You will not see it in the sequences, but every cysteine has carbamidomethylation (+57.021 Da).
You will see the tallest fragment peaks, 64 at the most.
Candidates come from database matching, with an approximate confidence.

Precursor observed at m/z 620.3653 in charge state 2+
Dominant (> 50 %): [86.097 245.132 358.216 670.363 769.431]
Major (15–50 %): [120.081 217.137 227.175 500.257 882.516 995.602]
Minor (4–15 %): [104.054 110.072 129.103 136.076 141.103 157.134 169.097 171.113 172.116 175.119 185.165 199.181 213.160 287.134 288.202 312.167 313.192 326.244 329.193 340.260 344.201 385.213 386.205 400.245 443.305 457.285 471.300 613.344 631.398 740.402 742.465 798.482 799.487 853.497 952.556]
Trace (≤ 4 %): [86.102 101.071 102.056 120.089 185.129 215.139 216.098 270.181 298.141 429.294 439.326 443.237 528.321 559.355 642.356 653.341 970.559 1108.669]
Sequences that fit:
1. MLLLVGLGNPGR 99%
Chemical formula: C55H98N16O14S
Precursor error: -0.7 ppm
Explained intensity: 76%
Backbone bonds with an ion: 9 of 11
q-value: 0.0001
Protein match: Peptidyl-tRNA hydrolase (pth, A0ABX6EJV7)
Precursor neutral mass: 1238.716 Da
Order not shown by the fragments: M1-L2, P10-G11
Identified fragments: 175.119: y1 | 329.193: y3 | 443.237: y4 | 500.257: y5 | 613.344: y6 | 670.363: y7 | 769.431: y8 | 882.516: y9 | 995.602: y10 | 245.132: b2 | 358.216: b3 | 471.300: b4 | 312.167: y3-NH3 | 653.341: y7-NH3 | 217.137: a2 | 443.305: a4 | 171.113: int(GL) | 185.165: int(LV-CO) | 199.181: int(LL-CO) | 213.160: int(LV) | 227.175: int(LL) | 270.181: int(LVG) | 326.244: int(LLV) | 340.260: int(LLL) | 439.326: int(LLLV) | 86.097: L/I immonium | 104.054: M immonium

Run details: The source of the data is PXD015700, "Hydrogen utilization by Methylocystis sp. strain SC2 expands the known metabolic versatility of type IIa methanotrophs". This sample is of Methylocystis hydrogenophila origin. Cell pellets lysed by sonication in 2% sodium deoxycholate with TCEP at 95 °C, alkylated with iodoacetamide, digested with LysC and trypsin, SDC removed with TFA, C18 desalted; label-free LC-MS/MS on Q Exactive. Recorded for this sample: strain: SC2; material: cells. For digestion, trypsin was used. Data acquired on Q Exactive.